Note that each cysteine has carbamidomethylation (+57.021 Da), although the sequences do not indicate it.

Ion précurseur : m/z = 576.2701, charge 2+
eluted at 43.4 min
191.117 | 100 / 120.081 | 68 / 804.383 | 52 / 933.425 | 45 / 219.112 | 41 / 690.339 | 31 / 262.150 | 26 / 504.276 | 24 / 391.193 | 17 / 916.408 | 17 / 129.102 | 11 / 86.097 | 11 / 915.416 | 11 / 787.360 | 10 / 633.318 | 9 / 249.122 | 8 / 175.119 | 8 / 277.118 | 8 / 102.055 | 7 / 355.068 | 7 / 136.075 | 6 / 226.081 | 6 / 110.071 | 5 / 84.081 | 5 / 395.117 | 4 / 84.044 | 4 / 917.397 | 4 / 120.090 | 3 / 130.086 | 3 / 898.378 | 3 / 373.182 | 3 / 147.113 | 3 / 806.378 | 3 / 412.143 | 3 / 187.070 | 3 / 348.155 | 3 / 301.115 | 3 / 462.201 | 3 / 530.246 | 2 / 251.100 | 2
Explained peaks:
ion	m/z
y1 +R	175.119
y2 +S	262.150
y3 +E	391.193
y4 +I	504.276
y5 +E	633.318
y6 +G	690.339
y7 +N	804.383
y8 +E	933.425
b2 +AF	219.112
b3 +E	348.155
b4 +N	462.201
y3-H2O	373.182
y7-NH3	787.360
y8-H2O	915.416
a2	191.117
GE internal	187.070
FE-CO internal	249.122
FE internal	277.118
ENG internal	301.115
imm E-H2O	84.044
imm L/I	86.097
imm E	102.055
imm F	120.081
Leading candidate: AFENGEIESR - 99%
Molecular formula: C48H74N14O19; Error: +0.2 ppm; Intensity explained: 85%; From protein: Terpene family molecule synthase (BATR1942_08880, A0ABM5LY68); Residues: 42-51; Species: Bacillus atrophaeus

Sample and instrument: The biological source of the sample is Bacillus atrophaeus ATCC 9372. Sample conditions: strain: ATCC 9372; material: spores; extract: SDS-PAGE single band, trypsin digest. The proteins had been digested by trypsin. Spectra were acquired on Q Exactive HF.